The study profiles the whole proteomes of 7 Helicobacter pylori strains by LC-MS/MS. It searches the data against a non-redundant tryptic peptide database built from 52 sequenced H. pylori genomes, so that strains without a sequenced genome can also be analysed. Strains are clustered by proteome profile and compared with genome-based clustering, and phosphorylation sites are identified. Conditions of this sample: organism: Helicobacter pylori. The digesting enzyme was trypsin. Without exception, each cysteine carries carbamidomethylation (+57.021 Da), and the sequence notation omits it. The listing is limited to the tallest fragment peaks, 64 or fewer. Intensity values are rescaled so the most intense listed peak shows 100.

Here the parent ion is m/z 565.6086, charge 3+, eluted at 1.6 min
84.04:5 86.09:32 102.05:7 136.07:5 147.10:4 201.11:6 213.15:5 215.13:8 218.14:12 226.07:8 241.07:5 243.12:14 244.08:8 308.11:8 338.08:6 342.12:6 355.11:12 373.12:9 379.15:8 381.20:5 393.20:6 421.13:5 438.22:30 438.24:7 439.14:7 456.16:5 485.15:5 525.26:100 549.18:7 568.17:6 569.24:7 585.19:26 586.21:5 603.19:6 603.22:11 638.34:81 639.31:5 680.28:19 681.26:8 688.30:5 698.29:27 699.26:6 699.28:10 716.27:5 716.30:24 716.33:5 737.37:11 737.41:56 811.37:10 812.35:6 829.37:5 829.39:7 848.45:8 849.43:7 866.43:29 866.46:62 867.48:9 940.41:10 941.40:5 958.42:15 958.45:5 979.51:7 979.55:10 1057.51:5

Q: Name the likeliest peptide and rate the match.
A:
1. ENEETIIEVLSGYAK | 99%

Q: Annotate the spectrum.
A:
ion	m/z
y5	525.26
y6	638.34
y8	866.46
y7	737.41
b6-H2O	698.29
b6	716.30
b5	603.22
y9	979.55
b8-H2O	940.41
b7-H2O	811.37
b6-NH3	699.28
y8-H2O	848.45
y8-NH3	849.43
y4	438.24
b7	829.39
b7-NH3	812.35
b8	958.45
b9	1057.51
b8-NH3	941.40
b4-NH3	485.15